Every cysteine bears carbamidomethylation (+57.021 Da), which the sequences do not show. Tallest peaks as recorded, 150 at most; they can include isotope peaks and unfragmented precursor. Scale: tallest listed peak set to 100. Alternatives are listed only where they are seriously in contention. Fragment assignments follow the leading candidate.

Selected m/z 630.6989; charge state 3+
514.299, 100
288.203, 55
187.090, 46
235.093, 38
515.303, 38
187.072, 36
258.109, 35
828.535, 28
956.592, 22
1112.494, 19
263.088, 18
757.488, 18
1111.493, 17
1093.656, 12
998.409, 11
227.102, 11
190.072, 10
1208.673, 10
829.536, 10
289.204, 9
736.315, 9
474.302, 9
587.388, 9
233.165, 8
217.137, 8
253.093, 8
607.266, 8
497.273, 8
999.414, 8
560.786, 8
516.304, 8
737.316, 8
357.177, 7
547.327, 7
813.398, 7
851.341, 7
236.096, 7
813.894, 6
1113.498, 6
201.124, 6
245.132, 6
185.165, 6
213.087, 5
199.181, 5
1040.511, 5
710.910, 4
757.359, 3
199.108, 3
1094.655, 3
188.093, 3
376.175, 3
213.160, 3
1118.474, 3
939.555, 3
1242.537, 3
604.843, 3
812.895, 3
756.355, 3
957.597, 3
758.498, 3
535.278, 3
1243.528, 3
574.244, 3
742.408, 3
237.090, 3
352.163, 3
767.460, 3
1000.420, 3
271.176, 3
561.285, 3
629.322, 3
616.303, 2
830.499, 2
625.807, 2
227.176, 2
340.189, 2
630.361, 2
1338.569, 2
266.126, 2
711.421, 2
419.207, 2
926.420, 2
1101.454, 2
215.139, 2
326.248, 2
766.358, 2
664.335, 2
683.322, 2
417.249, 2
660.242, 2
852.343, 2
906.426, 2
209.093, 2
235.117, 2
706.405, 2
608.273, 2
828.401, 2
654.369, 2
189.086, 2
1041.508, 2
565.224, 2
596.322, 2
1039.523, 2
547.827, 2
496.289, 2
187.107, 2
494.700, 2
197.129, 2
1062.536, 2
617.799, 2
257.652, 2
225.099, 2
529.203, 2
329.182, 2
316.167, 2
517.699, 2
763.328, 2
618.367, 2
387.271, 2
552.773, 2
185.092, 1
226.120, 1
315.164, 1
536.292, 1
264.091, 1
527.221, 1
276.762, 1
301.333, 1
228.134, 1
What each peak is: {"187.072": "b2", "258.109": "b3", "329.182": "a4", "352.163": "int. VDH", "357.177": "b4", "387.271": "y3", "474.302": "y4", "547.327": "y10^2+", "547.827": "y10^2+ M+1", "587.388": "y5", "596.322": "y11-NH3^2+", "604.843": "y11^2+", "654.369": "y12^2+", "710.910": "y13^2+", "757.488": "y7", "758.498": "y7 M+1", "767.460": "y14^2+", "828.535": "y8", "829.536": "y8 M+1", "939.555": "y9-NH3", "956.592": "y9", "957.597": "y9 M+1", "1093.656": "y10", "1094.655": "y10 M+1", "1208.673": "y11"}
Sequence: DAAVLLVDHQAGLLSLVR - 98%
Monoisotopic mass: 1889.0734 Da | Cleavage: one end was not made by the enzyme | Order not shown by the fragments: D1-A2, G12-L13, L16-R18

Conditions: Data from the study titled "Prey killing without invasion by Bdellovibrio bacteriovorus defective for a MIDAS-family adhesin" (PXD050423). Recorded for this sample: organism: Escherichia coli prey with Bdellovibrio bacteriovorus predator; strain: B. bacteriovorus HD100 Δbd0875 on E. coli S17-1; material: empty bdelloplasts enriched by Percoll gradient; genotype: predator deletion of bd0875 (MIDAS adhesin). Digestion enzyme: trypsin. Spectra were recorded on Q Exactive using HCD fragmentation.